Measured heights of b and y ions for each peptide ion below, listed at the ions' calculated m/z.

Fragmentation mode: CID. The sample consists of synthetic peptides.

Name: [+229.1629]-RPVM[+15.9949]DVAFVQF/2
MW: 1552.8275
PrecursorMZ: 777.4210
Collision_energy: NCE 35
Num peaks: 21
294.145 60 y2
386.271 70 b1
393.213 70 y3
422.731 130 b5^2+
472.265 70 b6^2+
483.324 20 b2
507.784 130 b7^2+
540.282 20 y4
581.318 420 b8^2+
611.319 40 y5
630.852 490 b9^2+
694.882 999 b10^2+
710.387 50 y6
729.428 70 b4
825.414 20 y7
844.455 160 b5
943.523 60 b6
1014.560 100 b7
1161.629 190 b8
1168.571 40 y10
1260.697 270 b9

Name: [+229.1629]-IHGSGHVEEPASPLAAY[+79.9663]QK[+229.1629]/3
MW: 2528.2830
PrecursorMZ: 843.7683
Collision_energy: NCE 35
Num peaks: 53
341.198 10 b5^2+
343.254 30 b1
374.186 20 y3^2+
376.276 290 y1
409.704 150 y4^2+
445.223 160 y5^2+
459.261 120 b7^2+
480.313 90 b2
501.765 50 y6^2+
504.334 170 y2
523.783 130 b8^2+
537.335 80 b3
550.291 350 y7^2+
588.304 729 b9^2+
593.807 60 y8^2+
624.367 90 b4
629.326 80 y9^2+
636.830 290 b10^2+
672.349 400 b11^2+
677.852 519 y10^2+
681.388 130 b5
715.865 310 b12^2+
742.373 170 y11^2+
747.364 280 y3
764.391 240 b13^2+
806.895 460 y12^2+
818.447 869 b6
820.933 999 b14^2+
856.429 230 y13^2+
889.438 430 y5
891.970 180 b16^2+
917.515 230 b7
924.958 70 y14^2+
953.469 40 y15^2+
996.985 60 y16^2+
1002.522 160 y6
1013.485 140 b17^2+
1025.496 100 y17^2+
1046.558 130 b8
1077.515 140 b18^2+
1094.025 160 y18^2+
1099.575 619 y7
1175.601 549 b9
1186.607 410 y8
1257.644 60 y9
1272.653 10 b10
1343.691 70 b11
1354.697 190 y10
1430.723 70 b12
1483.740 20 y11
1527.775 30 b13
1612.782 20 y12
1640.859 10 b14

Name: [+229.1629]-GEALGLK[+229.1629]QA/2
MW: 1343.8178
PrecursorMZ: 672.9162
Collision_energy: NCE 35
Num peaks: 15
287.192 60 b1
416.234 350 b2
487.271 340 b3
564.363 999 b7^2+
575.371 280 y3
600.355 370 b4
628.392 709 b8^2+
657.377 190 b5
688.456 100 y4
745.477 539 y5
770.461 220 b6
858.561 260 y6
929.598 380 y7
1058.641 60 y8
1127.719 30 b7

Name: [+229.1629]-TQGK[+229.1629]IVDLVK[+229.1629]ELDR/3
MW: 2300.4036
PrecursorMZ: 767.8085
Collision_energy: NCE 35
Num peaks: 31
331.218 20 b1
403.230 30 y3
437.282 30 b4^2+
493.824 60 b5^2+
494.803 20 y6^2+
532.273 10 y4
543.358 50 b6^2+
551.345 340 y7^2+
600.871 360 b7^2+
608.859 30 y8^2+
657.413 50 b8^2+
658.393 30 y9^2+
706.948 20 b9^2+
873.556 20 b4
885.576 40 b10^2+
889.530 30 y5
893.564 20 y11^2+
922.074 50 y12^2+
950.098 90 b11^2+
986.104 80 y13^2+
986.640 60 b5
988.599 30 y6
1006.640 40 b12^2+
1064.153 999 b13^2+
1085.708 20 b6
1101.683 120 y7
1200.735 190 b7
1216.710 20 y8
1315.778 20 y9
1428.862 10 y10
1971.200 10 y13

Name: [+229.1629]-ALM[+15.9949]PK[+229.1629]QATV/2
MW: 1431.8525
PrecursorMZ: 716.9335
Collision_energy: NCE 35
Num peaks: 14
301.207 320 b1
414.291 430 b2
436.774 20 y6^2+
508.322 180 b5^2+
561.327 529 b3
572.352 320 b6^2+
607.870 619 b7^2+
658.380 579 b4
775.488 30 y5
872.540 999 y6
1015.637 30 b5
1019.576 210 y7
1132.660 180 y8
1214.733 110 b7

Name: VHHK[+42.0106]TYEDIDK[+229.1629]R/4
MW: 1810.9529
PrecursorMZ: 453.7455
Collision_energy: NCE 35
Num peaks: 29
175.119 30 y1
237.135 40 b2
266.692 999 y2^2+
272.653 20 b4^2+
323.177 60 b5^2+
324.206 20 y3^2+
374.194 50 b3
380.748 270 y4^2+
389.193 10 b9^3+
389.878 20 y7^3+
404.709 50 b6^2+
423.561 30 y8^3+
427.535 30 b10^3+
438.261 150 y5^2+
469.230 40 b7^2+
480.263 60 y9^3+
502.782 130 y6^2+
525.949 100 y10^3+
526.743 260 b8^2+
532.377 40 y2
544.299 30 b4
546.621 60 b11^3+
571.635 180 y11^3+
583.285 40 b9^2+
584.314 240 y7^2+
634.838 110 y8^2+
640.799 240 b10^2+
645.347 30 b5
719.891 20 y9^2+

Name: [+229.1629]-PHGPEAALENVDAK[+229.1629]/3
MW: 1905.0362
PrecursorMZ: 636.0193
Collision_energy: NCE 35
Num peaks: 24
374.203 20 b5^2+
376.276 130 y1
409.722 90 b6^2+
445.240 290 b7^2+
447.313 210 y2
464.282 20 b2
501.782 170 b8^2+
544.811 30 y8^2+
562.340 589 y3
566.303 220 b9^2+
618.356 10 b4
623.325 350 b10^2+
661.408 90 y4
672.859 999 b11^2+
721.888 160 y12^2+
730.373 260 b12^2+
765.891 210 b13^2+
775.451 120 y5
818.436 20 b6
889.473 40 b7
904.494 50 y6
1002.557 30 b8
1017.578 10 y7
1131.600 20 b9

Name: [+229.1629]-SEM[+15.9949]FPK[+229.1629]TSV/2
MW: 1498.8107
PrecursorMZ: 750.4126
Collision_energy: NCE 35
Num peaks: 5
446.245 500 b2
597.833 500 b6^2+
648.357 500 b7^2+
691.873 500 b8^2+
760.477 999 y5

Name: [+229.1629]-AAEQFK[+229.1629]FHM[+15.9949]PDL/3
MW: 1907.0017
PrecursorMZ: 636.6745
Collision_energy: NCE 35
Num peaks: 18
247.129 11 y2
301.207 22 b1
344.182 241 y3
372.244 22 b2
491.217 110 y4
501.287 307 b3
566.805 33 y7^2+
567.340 417 b6^2+
628.276 66 y5
629.346 44 b4
640.874 263 b7^2+
704.368 22 y9^2+
709.403 999 b8^2+
775.344 44 y6
776.414 33 b5
782.921 889 b9^2+
804.408 22 y11^2+
831.447 11 b10^2+

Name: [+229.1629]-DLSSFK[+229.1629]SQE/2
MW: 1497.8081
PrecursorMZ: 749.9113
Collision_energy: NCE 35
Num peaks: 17
345.197 380 b1
360.708 10 y4^2+
458.281 170 b2
545.313 170 b3
568.839 280 b6^2+
577.816 30 y8^2+
612.355 320 b7^2+
632.345 110 b4
676.385 999 b8^2+
720.409 170 y4
779.414 70 b5
867.477 130 y5
954.509 220 y6
1041.541 320 y7
1136.672 40 b6
1154.625 360 y8
1223.704 20 b7

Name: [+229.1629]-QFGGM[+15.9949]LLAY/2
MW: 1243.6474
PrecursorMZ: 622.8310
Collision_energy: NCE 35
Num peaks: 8
253.118 333 y2
479.286 111 y4
505.297 999 b2
562.319 111 b3
766.376 222 b5
879.460 555 b6
992.544 888 b7
1063.581 222 b8